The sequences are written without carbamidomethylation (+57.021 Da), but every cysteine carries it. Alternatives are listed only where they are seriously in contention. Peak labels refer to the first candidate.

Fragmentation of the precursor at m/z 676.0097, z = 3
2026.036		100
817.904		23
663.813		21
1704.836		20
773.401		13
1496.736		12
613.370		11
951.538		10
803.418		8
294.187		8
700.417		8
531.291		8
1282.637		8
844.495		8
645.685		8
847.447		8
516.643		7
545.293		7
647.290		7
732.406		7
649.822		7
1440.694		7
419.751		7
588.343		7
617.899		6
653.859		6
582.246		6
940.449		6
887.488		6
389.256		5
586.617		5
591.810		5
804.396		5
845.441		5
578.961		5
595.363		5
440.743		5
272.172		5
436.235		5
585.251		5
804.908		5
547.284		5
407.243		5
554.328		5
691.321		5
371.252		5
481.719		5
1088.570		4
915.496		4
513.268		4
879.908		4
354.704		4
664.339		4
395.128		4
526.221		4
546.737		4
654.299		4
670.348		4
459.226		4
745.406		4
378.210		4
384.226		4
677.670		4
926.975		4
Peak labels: 294.19 [y2+ +FK]; 700.42 [y6+]; 951.54 [y9+ +GGH]; 591.81 [y11++ +AC]; 613.37 [b5+]; 773.40 [b6+ +C]; 663.81 [b12++]; 1496.74 [b14+ +LG]; 940.45 [b17++ +HVF]; 595.36 [b5-H2O+]; 745.41 [a6+]; 670.35 [p-NH3+++]
Peptide candidates:
* RIEITCAACGGHLGHVFK	high, 90%
PTMs: only the fixed ones
Elemental formula: C87H140N28O24S2
Calculated mass: 2025.0037 Da
Mass error: +1.8 ppm
Matched intensity: 21%
Precursor neutral mass: 2025.007 Da
Residues the ladder does not order: R1-T5, A8-C9, G10-H12, L13-G14, H15-V16

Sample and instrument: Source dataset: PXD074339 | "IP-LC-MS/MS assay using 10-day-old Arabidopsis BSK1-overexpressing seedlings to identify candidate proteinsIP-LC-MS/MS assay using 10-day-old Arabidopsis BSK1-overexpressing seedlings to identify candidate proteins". Sample species: Arabidopsis thaliana. The sample: material: seedlings; time: 10 days; extract: anti-GFP immunoprecipitation. Peptides were generated by digestion with trypsin. The instrument was timsTOF Pro, and the fragmentation method was CID.